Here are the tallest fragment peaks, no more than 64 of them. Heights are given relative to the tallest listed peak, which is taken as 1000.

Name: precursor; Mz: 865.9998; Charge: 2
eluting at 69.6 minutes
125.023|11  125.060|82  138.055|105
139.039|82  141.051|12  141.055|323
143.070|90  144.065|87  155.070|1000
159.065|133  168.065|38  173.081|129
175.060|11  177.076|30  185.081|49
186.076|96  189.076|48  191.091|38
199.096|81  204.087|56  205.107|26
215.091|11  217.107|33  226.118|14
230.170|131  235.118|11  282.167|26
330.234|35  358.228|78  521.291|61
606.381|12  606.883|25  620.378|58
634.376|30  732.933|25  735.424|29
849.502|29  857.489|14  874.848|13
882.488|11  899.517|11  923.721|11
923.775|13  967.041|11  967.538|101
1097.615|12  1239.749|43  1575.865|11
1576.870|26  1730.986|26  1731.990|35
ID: (tmt)-QYLTFK(tmt)PQTF [high, 90%]
Elemental formula: C78[13C]8H129N15[15N]2O20
From protein: N-acetylgalactosaminyltransferase 7 (GALNT7, Q86SF2)
Residues: 111-120
Measured neutral mass: 1729.985 Da
Order not shown by the fragments: P7-Q8, T9-F10
Annotation:
125.023|11(unassigned)  125.060|82(unassigned)  138.055|105(unassigned)
139.039|82(unassigned)  141.051|12(unassigned)  141.055|323(unassigned)
143.070|90(unassigned)  144.065|87(unassigned)  155.070|1000(unassigned)
159.065|133(unassigned)  168.065|38(unassigned)  173.081|129(unassigned)
175.060|11(unassigned)  177.076|30(unassigned)  185.081|49(unassigned)
186.076|96(unassigned)  189.076|48(unassigned)  191.091|38(unassigned)
199.096|81(unassigned)  204.087|56(unassigned)  205.107|26(unassigned)
215.091|11(unassigned)  217.107|33(unassigned)  226.118|14(unassigned)
230.170|131(intact tag)  235.118|11(unassigned)  282.167|26(unassigned)
330.234|35(a(1))  358.228|78(b(1))  521.291|61(b(2))
606.381|12(a(3))  606.883|25(unassigned)  620.378|58(b(6)²⁺)
634.376|30(b(3))  732.933|25(b(8)²⁺)  735.424|29(b(4))
849.502|29(y(5))  857.489|14(parent-NH3²⁺)  874.848|13(unassigned)
882.488|11(b(5))  899.517|11(unassigned)  923.721|11(unassigned)
923.775|13(unassigned)  967.041|11(unassigned)  967.538|101(unassigned)
1097.615|12(y(7))  1239.749|43(b(6))  1575.865|11(unassigned)
1576.870|26(unassigned)  1730.986|26(parent)  1731.990|35(parent 13C)

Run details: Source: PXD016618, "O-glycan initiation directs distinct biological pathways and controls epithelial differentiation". This one is from Homo sapiens. Recorded for this sample: run type: fraction series; strain: HaCaT; material: keratinocyte cell line; extract: Jacalin lectin enriched desialylated O-glycopeptides; method: TMT10plex, Orbitrap Fusion, HCD/ETD; mixed conditions: wild type, GALNT1 knockout, GALNT2 knockout, GALNT3 knockout (three clones each); fraction: high pH fraction 8. Digestion was done with trypsin.